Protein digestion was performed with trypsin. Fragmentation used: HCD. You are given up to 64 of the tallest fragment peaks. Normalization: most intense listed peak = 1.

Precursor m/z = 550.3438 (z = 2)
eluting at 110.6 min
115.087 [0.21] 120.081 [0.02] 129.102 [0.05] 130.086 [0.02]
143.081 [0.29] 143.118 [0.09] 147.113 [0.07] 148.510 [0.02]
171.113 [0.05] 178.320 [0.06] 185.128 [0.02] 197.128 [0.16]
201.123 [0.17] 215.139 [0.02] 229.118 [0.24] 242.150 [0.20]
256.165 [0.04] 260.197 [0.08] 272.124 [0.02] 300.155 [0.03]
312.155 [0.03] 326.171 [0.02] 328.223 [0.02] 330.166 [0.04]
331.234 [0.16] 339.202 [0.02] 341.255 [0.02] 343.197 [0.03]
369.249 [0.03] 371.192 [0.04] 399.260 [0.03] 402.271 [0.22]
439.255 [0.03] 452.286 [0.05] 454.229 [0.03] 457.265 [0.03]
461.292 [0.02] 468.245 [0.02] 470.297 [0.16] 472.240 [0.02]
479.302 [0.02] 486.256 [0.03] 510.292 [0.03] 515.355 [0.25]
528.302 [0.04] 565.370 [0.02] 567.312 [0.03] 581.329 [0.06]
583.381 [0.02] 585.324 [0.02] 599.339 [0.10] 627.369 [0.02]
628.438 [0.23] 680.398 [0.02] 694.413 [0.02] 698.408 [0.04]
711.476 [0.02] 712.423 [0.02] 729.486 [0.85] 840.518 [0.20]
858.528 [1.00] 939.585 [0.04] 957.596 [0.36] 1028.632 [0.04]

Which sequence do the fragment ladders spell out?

With a charge of 2+, the precursor at m/z 550.3438 amounts to 1098.673 Da as a neutral molecule.

Take water plus a proton (19.018) as the start and read the y series from the C-terminus:
y1 147.113: +128.095 = K
y2 260.197: +113.084 = L/I
y3 331.234: +71.037 = A
y4 402.271: +71.037 = A
y5 515.355: +113.084 = L/I
y6 628.438: +113.083 = L/I
y7 729.486: +101.048 = T
y8 858.528: +129.042 = E
y9 957.596: +99.068 = V
y10 1028.632: +71.036 = A
From the last y ion up to MH+: 71.05 = A

b series, N-terminal residue first, counted from a proton (1.007):
b2 143.081: +142.074 = tentatively A + A
b3 242.150: +99.069 = V
b4 371.192: +129.042 = E
b5 472.240: +101.048 = T
b6 585.324: +113.084 = L/I
b7 698.408: +113.084 = L/I

The match is the peptide AAVETLLAALK. Its calculated mass is 1098.665 Da. Note that the steps do not separate L from I.

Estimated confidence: 90%
Peak annotations: 147.113 y(1) | 260.197 y(2) | 331.234 y(3) | 402.271 y(4) | 515.355 y(5) | 628.438 y(6) | 729.486 y(7) | 858.528 y(8) | 957.596 y(9) | 479.302 y(9)²⁺ | 1028.632 y(10) | 143.081 b(2) | 242.150 b(3) | 371.192 b(4) | 472.240 b(5) | 585.324 b(6) | 698.408 b(7) | 129.102 y(1)-H2O | 130.086 y(1)-NH3 | 711.476 y(7)-H2O | 840.518 y(8)-H2O | 939.585 y(9)-H2O | 470.297 y(9)-H2O²⁺ | 454.229 b(5)-H2O | 567.312 b(6)-H2O | 680.398 b(7)-H2O | 115.087 a(2) | 343.197 a(4) | 143.118 int(AV-CO) | 171.113 int(AV) | 185.128 int(LA) | 197.128 int(TL-H2O) | 201.123 int(VE-CO) | 215.139 int(TL) | 229.118 int(VE) | 256.165 int(LAA) | 300.155 int(AVE) | 312.155 int(VET-H2O) | 328.223 int(TLL) | 330.166 int(VET) | 369.249 int(LLAA) | 399.260 int(TLLA) | 457.265 int(ETLL)